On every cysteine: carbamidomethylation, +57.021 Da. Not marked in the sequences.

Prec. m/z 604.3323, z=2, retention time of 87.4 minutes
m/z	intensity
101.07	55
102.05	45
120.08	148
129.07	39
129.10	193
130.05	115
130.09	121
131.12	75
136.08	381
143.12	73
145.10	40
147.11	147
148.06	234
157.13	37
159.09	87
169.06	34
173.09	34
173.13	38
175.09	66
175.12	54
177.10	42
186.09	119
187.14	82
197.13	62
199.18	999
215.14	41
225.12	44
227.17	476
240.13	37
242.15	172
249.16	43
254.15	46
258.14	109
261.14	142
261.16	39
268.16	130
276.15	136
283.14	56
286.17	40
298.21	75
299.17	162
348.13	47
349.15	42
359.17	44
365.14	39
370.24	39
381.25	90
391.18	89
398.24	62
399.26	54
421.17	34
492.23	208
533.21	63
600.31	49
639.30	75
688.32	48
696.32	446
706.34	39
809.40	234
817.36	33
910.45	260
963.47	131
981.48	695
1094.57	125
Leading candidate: ILATLGFTDEK
Conf.: 0.99
Runners-up: none found
Mods: none
Elemental formula: C55H90N12O18
Monoisotopic mass: 1206.6496 Da
Precursor error: +0.4 ppm
Cleavages seen: 10 of 10
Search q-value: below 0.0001
Measured neutral mass: 1206.650 Da
Order taken from the database: none
Explained peaks: 147.11: y1 +K, 276.15: y2 +E, 391.18: y3 +D, 492.23: y4 +T, 639.30: y5 +F, 696.32: y6 +G, 809.40: y7 +L, 910.45: y8 +T, 981.48: y9 +A, 1094.57: y10 +L, 227.17: b2 +IL, 298.21: b3 +A, 399.26: b4 +T, 129.10: y1-H2O, 130.09: y1-NH3, 258.14: y2-H2O, 963.47: y9-H2O, 381.25: b4-H2O, 199.18: a2, 145.10: internal-AT-CO, 173.09: internal-AT, 187.14: internal-TL-CO, 197.13: internal-TL-H2O, 215.14: internal-TL, 268.16: internal-LAT-H2O, 286.17: internal-LAT, 421.17: internal-GFTD, 102.05: imm. E, 120.08: imm. F

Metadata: The protease used was trypsin. Instrument: Q Exactive HF, HCD.